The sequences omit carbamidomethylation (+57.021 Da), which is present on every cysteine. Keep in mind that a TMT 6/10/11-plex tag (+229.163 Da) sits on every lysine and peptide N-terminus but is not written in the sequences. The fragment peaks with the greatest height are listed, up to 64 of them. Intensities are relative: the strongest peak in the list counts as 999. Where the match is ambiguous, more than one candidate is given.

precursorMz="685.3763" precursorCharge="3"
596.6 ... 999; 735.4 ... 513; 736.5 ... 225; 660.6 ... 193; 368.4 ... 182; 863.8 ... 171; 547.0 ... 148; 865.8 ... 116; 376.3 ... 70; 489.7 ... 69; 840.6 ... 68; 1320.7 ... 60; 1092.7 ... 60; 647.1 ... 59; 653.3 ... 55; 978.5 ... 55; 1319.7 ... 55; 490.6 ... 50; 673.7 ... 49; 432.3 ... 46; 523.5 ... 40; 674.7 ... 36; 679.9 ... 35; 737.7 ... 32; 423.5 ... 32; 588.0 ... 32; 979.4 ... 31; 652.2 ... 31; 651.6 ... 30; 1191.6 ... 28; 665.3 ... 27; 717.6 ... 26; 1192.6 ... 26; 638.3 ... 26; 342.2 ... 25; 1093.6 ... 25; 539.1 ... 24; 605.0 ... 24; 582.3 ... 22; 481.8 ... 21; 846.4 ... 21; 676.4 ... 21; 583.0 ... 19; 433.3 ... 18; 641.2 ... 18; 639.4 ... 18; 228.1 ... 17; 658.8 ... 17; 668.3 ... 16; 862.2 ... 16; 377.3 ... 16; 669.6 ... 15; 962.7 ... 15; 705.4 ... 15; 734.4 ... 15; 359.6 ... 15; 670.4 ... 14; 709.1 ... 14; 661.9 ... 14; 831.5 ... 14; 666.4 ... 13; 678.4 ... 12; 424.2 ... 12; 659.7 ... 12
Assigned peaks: [(376.3, "y1"), (523.5, "y2"), (638.3, "y3"), (735.4, "y4"), (368.4, "y4++"), (863.8, "y5"), (432.3, "y5++"), (539.1, "y7++"), (665.3, "b3"), (865.8, "b5"), (978.5, "b6"), (489.7, "b6++"), (1092.7, "b7"), (547.0, "b7++"), (1191.6, "b8"), (596.6, "b8++"), (1319.7, "b9"), (660.6, "b9++"), (717.6, "y4-H2O"), (377.3, "y1 13C"), (666.4, "b3 13C"), (736.5, "y4 13C"), (979.4, "b6 13C"), (1093.6, "b7 13C"), (1192.6, "b8 13C")]
Peptide: QFCSLLNVQPDFK
Conf.: 99%
Chemical formula: C88[13C]8H150N20[15N]2O25S; Theoretical neutral mass: 2053.1072 Da; Mass error: -0.1 ppm; Cleavages seen: 9 of 12; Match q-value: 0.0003; Species: Homo sapiens; Precursor neutral mass: 2053.107 Da; Order not fixed by the main ion series: Q1-C3, S4-L5

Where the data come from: The sample was sourced from Homo sapiens. Experimental condition: material: cell line lysate. Cleavage enzyme: trypsin. The instrument in this experiment was Orbitrap Fusion; ions were fragmented by CID. Low-resolution MS/MS; allow 0.5 m/z on fragment masses.